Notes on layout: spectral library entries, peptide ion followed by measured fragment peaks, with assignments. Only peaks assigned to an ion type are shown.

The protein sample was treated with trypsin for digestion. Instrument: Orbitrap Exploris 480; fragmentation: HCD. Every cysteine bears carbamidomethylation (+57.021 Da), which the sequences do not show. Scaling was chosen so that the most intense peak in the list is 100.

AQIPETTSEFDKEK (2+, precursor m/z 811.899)
129.102 7 y1-H2O
130.086 2 y1-NH3
147.112 4 y1
172.108 3 a2
183.076 16 b2-NH3
199.107 5 int(PE-CO)
200.102 100 b2
227.102 8 int(PE)
258.144 2 y2-H2O
276.154 2 y2
313.186 7 b3
328.148 2 int(PET)
404.248 3 y3
598.269 1 y10-H2O^2+
646.797 4 y11-H2O^2+
655.806 23 y11^2+
666.342 4 y5
712.349 4 y12^2+
795.384 3 y6
882.416 4 y7
983.466 5 y8
1084.511 11 y9
1213.552 5 y10
1292.596 5 y11-H2O
1310.606 56 y11
1423.698 4 y12
Match confidence: 99%